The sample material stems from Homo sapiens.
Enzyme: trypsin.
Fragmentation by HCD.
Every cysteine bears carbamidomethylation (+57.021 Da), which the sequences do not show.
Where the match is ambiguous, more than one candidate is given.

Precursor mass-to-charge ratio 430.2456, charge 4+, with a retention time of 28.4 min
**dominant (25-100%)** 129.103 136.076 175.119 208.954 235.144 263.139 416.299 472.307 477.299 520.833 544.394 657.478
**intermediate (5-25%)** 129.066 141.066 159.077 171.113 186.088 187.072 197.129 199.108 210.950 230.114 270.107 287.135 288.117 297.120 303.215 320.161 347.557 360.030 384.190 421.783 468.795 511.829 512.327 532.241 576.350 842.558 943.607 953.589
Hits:
#1 YVGETQPTGQIKIKR, probability 99%
PTMs: none; Elemental formula: C76H128N22O23; Calculated monoisotopic mass: 1716.9523 Da; Error: +0.6 ppm; Backbone bonds with an ion: 10 of 14; Taxon: Homo sapiens
Peak assignments: 136.076 = imm Y, 141.066 = internal TG-H2O, 159.077 = internal TG, 171.113 = internal PT-CO, 175.119 = y1, 186.088 = internal GQ, 187.072 = internal GE, 199.108 = internal PT, 230.114 = internal TQ, 235.144 = a2, 263.139 = b2, 287.135 = internal TGQ, 303.215 = y2, 320.161 = b3, 347.557 = y9+++, 384.190 = internal QPTG, 416.299 = y3, 421.783 = y7++, 472.307 = y8++, 511.829 = y9-H2O++, 512.327 = y9-H2O++ iso1, 520.833 = y9++, 532.241 = b5-H2O, 544.394 = y4, 576.350 = y10-NH3++, 657.478 = y5, 842.558 = y7, 943.607 = y8